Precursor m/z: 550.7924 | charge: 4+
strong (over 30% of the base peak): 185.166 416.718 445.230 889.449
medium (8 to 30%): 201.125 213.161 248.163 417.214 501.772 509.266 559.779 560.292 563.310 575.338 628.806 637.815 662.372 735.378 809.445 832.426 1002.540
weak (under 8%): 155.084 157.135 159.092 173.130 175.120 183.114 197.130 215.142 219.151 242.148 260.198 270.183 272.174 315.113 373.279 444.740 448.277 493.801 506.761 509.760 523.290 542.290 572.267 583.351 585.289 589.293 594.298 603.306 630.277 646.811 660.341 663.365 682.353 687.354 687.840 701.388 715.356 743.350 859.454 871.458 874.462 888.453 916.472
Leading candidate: LVSNHSLHETSSVFVDSLTK
ID confidence: almost certain
PTMs: none
Chemical formula: C96H154N26O33
Monoisotopic mass: 2199.1172 Da
Explained intensity: 35%
Backbone bonds with an ion: 11 of 19
Protein: Filamin-A (FLNA, P21333)
Residues: 2521-2540
Precursor neutral mass: 2199.140 Da
Peaks accounted for: 248.163 (y2), 448.277 (y4), 563.310 (y5), 662.372 (y6), 809.445 (y7), 213.161 (b2), 888.453 (b8), 444.740 (b8²⁺), 509.266 (b9²⁺), 559.779 (b10²⁺), 603.306 (b11²⁺), 646.811 (b12²⁺), 871.458 (b8-NH3), 594.298 (b11-H2O²⁺), 637.815 (b12-H2O²⁺), 687.354 (b13-H2O²⁺), 687.840 (b13-NH3²⁺), 185.166 (a2)
Apparently also in the isolation window: VLGPC(+57.02)SDILK [z=2] - 260.198 (y2), 270.183 (b3), 575.338 (y5), 735.378 (y6), 832.426 (y7), 889.449 (y8)

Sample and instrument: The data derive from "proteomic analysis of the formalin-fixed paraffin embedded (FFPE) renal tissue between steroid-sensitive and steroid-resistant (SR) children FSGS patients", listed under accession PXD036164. Organism: Homo sapiens. Conditions of this sample: material: kidney biopsy, formalin-fixed paraffin-embedded; clinical group: focal segmental glomerulosclerosis (children). Enzyme used for proteolysis: trypsin. How were the spectra acquired? On Q Exactive HF, using HCD.